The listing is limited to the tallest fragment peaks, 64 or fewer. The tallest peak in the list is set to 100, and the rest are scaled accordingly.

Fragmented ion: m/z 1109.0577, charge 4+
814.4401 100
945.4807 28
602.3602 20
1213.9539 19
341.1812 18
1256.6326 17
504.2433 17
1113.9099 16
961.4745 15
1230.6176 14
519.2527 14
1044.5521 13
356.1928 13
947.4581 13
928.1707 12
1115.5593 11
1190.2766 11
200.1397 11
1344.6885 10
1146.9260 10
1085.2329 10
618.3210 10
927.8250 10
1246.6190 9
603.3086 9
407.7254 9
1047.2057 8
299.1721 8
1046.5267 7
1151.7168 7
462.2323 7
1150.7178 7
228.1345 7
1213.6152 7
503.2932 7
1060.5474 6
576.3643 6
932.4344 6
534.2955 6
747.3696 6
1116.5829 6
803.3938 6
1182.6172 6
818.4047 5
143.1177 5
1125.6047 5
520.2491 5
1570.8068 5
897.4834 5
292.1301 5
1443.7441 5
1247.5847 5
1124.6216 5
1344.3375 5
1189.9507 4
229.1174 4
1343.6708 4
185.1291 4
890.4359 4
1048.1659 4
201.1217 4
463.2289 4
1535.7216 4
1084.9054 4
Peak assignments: y4 503.2932, y5 +V 602.3602, y7 +PD 814.4401, y7^2+ 407.7254, y8 +M 945.4807, y9 +V 1044.5521, y11 +DA 1230.6176, b2 +(+57.02)-GL 228.1345, b3 +Q 356.1928, b4 +Y 519.2527, b5 +V 618.3210, b6 +E 747.3696, b7 +A 818.4047, b8 +E 947.4581, b9 +V 1046.5267, b11 +SI 1246.6190, a2 200.1397, int SI 201.1217, int VE 229.1174, int QY 292.1301
Match: (+57.02)-GLQYVEAEVSINEDGTLFDGRPIESLSLIDAVMPDVVQTR
Reliability: about even
Observed mass: 4432.202 Da

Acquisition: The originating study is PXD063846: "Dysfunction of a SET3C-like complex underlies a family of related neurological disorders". The biological material was derived from Mus musculus. The sample: strain: Flp-In T-REx 293; material: cells; genotype: TBLR1 knockout; treatment: bait: wild-type TBLR1-mCherry. Cleavage enzyme: trypsin. Fragmentation mode: HCD.